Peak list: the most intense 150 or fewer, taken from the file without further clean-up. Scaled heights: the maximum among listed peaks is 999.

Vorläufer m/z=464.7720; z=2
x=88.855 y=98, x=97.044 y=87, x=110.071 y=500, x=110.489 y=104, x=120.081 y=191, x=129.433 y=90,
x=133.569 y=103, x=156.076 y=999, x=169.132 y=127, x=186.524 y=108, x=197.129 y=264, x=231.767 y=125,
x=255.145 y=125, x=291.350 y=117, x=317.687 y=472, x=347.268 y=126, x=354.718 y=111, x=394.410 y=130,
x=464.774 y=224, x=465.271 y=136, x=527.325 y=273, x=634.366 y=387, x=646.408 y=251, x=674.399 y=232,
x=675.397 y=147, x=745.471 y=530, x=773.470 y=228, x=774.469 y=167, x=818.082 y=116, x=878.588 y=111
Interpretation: RGTIVFVH
Chance of being right: 0.55
Close rivals: anything else, 0.45
Neutral mass: 927.529 Da
Annotation:
imm(H)	110.071
imm(F)	120.081
y1	156.076
y2	255.145
parent 2+	464.774
parent 2+ M+1	465.271
b5	527.325
b6	674.399
b6 M+1	675.397
a7	745.471
b7	773.470
b7 M+1	774.469

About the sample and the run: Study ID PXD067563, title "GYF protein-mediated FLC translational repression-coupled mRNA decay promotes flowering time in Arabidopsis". The sample analysed here came from Arabidopsis thaliana. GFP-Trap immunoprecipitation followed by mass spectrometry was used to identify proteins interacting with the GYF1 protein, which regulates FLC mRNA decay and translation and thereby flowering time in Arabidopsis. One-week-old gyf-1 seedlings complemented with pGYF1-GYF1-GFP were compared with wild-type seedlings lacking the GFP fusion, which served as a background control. Sample details: material: seedlings; time: 1 week old; genotype: gyf-1 complemented with pGYF1-GYF1-GFP; treatment: GFP-Trap pull-down; extract: GFP-Trap immunoprecipitate, on-bead digest. Enzyme used for proteolysis: trypsin. Mass spectrometer Orbitrap Eclipse, fragmentation HCD.